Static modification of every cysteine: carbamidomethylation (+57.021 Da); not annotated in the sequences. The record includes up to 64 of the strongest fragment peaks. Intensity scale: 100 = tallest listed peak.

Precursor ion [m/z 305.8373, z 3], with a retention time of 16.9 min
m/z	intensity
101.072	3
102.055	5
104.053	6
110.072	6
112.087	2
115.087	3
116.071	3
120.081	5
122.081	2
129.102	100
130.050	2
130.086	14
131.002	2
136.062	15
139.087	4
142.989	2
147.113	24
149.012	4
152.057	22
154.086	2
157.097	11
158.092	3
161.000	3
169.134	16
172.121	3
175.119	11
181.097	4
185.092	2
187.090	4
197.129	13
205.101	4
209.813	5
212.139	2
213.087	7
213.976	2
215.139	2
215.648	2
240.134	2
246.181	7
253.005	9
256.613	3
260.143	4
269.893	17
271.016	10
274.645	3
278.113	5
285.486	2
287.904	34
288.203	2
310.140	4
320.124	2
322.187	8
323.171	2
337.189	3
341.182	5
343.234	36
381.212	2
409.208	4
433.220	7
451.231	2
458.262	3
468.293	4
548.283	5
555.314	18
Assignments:
104.053 M immonium
129.102 y1-H2O
130.086 y1-NH3
147.113 y1
172.121 y3^2
181.097 b3^2
205.101 a2
246.181 y2
310.140 int PDP
341.182 int KPD
343.234 y3
409.208 int PDPV
458.262 y4
555.314 y5
Candidate: TMKPDPVK
Posterior probability: 99%
Modifications: none; Chemical formula: C40H70N10O12S; Error: +0.6 ppm; Share of listed intensity explained: 45%; Bond coverage: 5 of 7; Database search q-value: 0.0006; Measured neutral mass: 914.490 Da; Order not shown by the fragments: T1-K3

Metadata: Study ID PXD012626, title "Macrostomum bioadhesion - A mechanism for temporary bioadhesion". Taxon: Macrostomum lignano. Experimental condition: strain: DV1. Proteins were proteolysed with trypsin. The mass spectrometer used was Q Exactive, with HCD as the fragmentation method.